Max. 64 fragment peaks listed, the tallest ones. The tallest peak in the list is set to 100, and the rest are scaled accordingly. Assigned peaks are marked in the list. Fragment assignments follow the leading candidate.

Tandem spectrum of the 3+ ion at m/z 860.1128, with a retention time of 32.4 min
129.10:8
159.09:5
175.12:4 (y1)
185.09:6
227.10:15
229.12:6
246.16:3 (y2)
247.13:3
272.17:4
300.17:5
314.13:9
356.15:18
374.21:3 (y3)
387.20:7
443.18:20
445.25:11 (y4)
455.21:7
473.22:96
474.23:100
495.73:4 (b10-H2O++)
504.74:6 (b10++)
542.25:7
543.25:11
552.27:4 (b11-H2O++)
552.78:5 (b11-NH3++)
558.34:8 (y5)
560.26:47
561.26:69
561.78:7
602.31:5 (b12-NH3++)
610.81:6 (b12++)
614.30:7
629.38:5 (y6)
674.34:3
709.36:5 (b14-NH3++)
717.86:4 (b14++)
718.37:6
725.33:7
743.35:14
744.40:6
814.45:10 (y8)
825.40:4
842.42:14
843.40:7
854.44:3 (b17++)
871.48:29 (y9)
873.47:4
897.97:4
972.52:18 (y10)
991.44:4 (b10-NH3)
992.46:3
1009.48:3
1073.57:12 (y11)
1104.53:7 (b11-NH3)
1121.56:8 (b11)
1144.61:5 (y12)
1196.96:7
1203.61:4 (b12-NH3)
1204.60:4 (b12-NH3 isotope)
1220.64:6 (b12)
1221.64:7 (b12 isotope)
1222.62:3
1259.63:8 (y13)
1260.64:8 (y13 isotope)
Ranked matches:
  QDASAPHSTLLVVDATTGANALAQAR | 99%
Mass error: +0.7 ppm | Share of listed intensity explained: 28% | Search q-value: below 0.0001 | Source protein: Signal recognition particle-docking protein FtsY (Amuc_0425, B2UNF1) | Species: Akkermansia muciniphila | Neutral mass: 2577.317 Da

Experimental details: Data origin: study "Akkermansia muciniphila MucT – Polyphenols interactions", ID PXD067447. Sample organism: Akkermansia muciniphila ATCC BAA-835. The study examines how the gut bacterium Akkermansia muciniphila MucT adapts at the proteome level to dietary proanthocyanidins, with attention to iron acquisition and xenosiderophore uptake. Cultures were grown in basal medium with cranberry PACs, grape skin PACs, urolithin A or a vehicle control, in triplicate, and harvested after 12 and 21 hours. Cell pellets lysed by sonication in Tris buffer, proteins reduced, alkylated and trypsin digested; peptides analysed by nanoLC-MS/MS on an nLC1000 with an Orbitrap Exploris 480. The sample: strain: MucT (ATCC BAA-835); material: cells; medium: basal medium; treatment: vehicle control; time: 12 h. Proteins were subjected to digestion with trypsin. The spectra come from Orbitrap Exploris 480, and fragmentation was by HCD.